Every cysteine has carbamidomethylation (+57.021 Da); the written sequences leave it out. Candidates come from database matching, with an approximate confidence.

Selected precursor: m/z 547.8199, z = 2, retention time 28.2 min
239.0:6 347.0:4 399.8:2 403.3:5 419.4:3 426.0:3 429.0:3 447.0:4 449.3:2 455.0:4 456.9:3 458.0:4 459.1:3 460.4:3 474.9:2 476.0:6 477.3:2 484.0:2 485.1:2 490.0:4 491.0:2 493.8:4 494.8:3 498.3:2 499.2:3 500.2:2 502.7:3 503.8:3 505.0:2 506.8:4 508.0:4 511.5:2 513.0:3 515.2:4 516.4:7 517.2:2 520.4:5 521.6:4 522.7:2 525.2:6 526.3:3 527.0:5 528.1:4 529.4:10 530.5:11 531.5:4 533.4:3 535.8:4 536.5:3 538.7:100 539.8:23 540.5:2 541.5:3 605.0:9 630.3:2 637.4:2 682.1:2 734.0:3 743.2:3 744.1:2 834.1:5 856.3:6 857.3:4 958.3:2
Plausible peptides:
- HTISVVPVSR [good]
Modified residues: none; Elemental formula: C48H83N15O14; Precursor error: +0.8 ppm; Explained intensity: 31%; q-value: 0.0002; Stretches of unproven order: H1-T2, I3-V6, P7-R10
Fragment annotation: 239.0 is b2; 637.4 is b6; 538.7 is precursor-H2O^2

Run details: The protease used was trypsin. Which fragmentation method? CID. MS2 resolution: low (0.5 m/z tolerance).